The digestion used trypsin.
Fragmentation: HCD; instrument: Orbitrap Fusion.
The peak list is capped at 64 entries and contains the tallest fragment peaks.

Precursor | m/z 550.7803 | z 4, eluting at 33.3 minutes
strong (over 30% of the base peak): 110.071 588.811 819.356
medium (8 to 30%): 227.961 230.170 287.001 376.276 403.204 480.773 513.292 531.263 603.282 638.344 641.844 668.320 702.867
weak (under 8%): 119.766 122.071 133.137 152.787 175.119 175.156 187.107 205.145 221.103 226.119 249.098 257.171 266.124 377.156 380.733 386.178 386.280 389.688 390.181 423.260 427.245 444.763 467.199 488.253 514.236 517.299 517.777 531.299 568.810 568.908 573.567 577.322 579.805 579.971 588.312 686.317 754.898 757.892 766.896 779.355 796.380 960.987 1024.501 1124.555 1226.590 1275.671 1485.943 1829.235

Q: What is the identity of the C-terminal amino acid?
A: Residue: arginine (R).

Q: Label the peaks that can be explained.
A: 110.071 imm. H, 175.119 y1, 230.170 intact tag, 266.124 int(QH), 386.178 y3-NH3, 390.181 y6-NH3++, 403.204 y3, 423.260 b3++, 480.773 b4++, 514.236 y4-NH3, 531.263 y4, 531.299 b5++, 579.805 b6-H2O++, 588.811 b6++, 638.344 b7++, 668.320 y5, 702.867 b8++, 757.892 b9-H2O++, 766.896 b9++, 779.355 y6-NH3, 796.380 y6, 1275.671 b7

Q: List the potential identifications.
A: {"(tmt)-K(tmt)EEDTDVEQHQNNR": "99%"}

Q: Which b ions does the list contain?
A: b3, b4, b5, b6, b7, b8 and b9.

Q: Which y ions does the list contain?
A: y1, y3, y4, y5 and y6.

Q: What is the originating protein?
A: LD30155p (lost, Q9VN21), residues 281 to 294.

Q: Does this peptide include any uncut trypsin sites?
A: missed=1; after K1.